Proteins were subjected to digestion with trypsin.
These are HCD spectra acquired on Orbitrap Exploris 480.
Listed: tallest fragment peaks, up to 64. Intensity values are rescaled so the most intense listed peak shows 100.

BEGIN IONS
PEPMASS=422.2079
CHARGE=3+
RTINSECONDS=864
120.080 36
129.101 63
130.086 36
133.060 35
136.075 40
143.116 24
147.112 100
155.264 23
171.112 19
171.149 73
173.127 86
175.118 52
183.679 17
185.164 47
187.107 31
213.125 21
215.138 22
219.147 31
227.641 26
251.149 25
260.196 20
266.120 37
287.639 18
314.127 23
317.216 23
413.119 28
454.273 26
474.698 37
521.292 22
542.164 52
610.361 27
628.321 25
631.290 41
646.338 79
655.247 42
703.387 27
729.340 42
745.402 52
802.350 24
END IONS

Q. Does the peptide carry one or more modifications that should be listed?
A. Yes, this peptide carries carbamidomethylation on C2.

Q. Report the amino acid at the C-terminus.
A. Lysine, written K.

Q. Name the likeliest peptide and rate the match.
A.
1) DC(cam)HEIVGHAVK - 0.99

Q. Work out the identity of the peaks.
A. 129.101: y1-H2O, 130.086: y1-NH3, 147.112: y1, 227.641: y4^2, 317.216: y3, 413.119: b3, 454.273: y4, 474.698: b8^2, 542.164: b4, 610.361: y6, 655.247: b5

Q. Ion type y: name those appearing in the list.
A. y1, y3, y4 and y6.

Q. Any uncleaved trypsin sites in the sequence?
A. No.